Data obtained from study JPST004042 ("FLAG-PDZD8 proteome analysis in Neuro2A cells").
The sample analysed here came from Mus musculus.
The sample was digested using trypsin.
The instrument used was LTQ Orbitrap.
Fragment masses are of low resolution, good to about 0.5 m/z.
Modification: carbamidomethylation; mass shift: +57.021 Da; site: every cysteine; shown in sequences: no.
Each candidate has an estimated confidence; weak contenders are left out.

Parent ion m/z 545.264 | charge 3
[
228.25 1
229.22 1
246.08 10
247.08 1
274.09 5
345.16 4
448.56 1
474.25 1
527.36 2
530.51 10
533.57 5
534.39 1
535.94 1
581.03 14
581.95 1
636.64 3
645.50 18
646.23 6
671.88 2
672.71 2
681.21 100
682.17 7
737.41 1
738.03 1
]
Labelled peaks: a2 at 246.08; b2 at 274.09; b3 at 345.16; y9²⁺ at 530.51; y10²⁺ at 581.03; y11²⁺ at 645.50; y12²⁺ at 681.21
Match: CLAETPLCGATERR (highly likely, 90%)
Modifications: only the fixed ones; Molecular formula: C65H112N22O23S2; Intensity explained: 80%; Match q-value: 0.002; Protein's organism: Mus musculus; Order not shown by the fragments: C1-L2, P6-R14